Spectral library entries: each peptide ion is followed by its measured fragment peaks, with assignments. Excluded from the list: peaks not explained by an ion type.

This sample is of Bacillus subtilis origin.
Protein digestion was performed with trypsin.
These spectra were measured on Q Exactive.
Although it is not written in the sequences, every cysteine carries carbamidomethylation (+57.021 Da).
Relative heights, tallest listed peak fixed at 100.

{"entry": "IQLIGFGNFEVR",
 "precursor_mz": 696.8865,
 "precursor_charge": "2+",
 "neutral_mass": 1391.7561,
 "msms": {"120.08": [10, "Imm-F"], "175.12": [7, "y1+"], "199.18": [8, "int. LI-CO"], "214.15": [5, "a2+"], "225.12": [15, "b2-NH3+"], "227.17": [2, "int. LI"], "242.15": [100, "b2+"], "274.19": [10, "y2+"], "284.19": [1, "int. LIG"], "355.24": [41, "b3+"], "403.23": [1, "y3+"], "631.34": [4, "y11-H2O++"], "721.37": [18, "y6+"], "868.43": [12, "y7+"], "925.45": [86, "y8+"], "1038.53": [44, "y9+"], "1151.60": [51, "y10+"]}}
Probability: 99%

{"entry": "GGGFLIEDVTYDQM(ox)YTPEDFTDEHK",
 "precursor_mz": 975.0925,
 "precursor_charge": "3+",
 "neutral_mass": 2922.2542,
 "msms": {"120.08": [46, "Imm-F"], "129.10": [8, "y1-H2O+"], "136.07": [18, "Imm-Y"], "147.11": [7, "y1+"], "172.07": [6, "b3+"], "199.18": [9, "int. LI-CO"], "227.17": [6, "int. LI"], "265.12": [6, "int. TY"], "284.17": [9, "y2+"], "291.14": [60, "a4+"], "319.14": [31, "b4+"], "358.16": [7, "int. IED"], "395.20": [5, "y3-H2O+"], "404.23": [56, "a5+"], "432.22": [58, "b5+"], "517.31": [25, "a6+"], "528.24": [5, "y4+"], "545.31": [20, "b6+"], "629.28": [8, "y5+"], "776.35": [18, "y6+"], "886.35": [6, "y14++"], "888.46": [6, "b9+"], "891.38": [19, "y7+"], "1018.41": [9, "y16++"], "1099.46": [9, "y9-H2O+"], "1117.46": [100, "y9+"], "1189.97": [7, "y19++"], "1218.51": [20, "y10+"], "1246.54": [16, "y20++"]}}
Probability: 99%

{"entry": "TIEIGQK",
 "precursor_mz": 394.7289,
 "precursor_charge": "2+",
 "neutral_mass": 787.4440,
 "msms": {"101.07": [9, "Imm-Q"], "102.05": [7, "Imm-E"], "129.10": [32, "y1-H2O+"], "130.09": [11, "y1-NH3+"], "147.11": [14, "y1+"], "186.09": [4, "int. GQ"], "187.14": [100, "a2+"], "197.13": [12, "b2-H2O+"], "215.14": [16, "b2+"], "225.12": [2, "int. IE-H2O"], "243.13": [4, "int. IE"], "258.14": [7, "y2-NH3+"], "275.17": [2, "y2+"], "299.17": [2, "int. IGQ"], "315.16": [3, "y3-NH3+"], "332.19": [15, "y3+"], "385.72": [9, "p-H2O++"], "445.28": [10, "y4+"], "556.30": [15, "y5-H2O+"], "574.32": [40, "y5+"], "687.40": [5, "y6+"]}}
Probability: 99%